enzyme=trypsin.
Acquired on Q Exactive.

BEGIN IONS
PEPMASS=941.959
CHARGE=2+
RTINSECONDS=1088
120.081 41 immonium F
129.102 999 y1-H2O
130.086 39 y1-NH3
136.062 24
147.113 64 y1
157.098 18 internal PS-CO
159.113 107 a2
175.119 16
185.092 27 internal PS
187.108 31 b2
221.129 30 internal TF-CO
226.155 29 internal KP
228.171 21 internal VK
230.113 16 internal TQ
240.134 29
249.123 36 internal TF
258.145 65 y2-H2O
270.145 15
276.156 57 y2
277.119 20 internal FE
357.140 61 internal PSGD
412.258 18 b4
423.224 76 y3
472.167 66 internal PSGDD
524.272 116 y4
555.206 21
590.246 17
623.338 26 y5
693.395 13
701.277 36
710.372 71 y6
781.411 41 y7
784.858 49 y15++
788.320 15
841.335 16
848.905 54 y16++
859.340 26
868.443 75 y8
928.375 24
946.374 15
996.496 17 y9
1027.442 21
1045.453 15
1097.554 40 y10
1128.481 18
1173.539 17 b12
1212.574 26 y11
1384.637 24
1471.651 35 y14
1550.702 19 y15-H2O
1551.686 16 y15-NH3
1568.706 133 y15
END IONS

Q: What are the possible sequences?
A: SVKPSGDDTQSASVTFEK - confident

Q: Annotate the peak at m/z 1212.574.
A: The m/z 1212.574 peak is y11, meaning the last 11 residues (DTQSASVTFEK), charge 1+.

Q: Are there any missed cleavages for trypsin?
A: None present.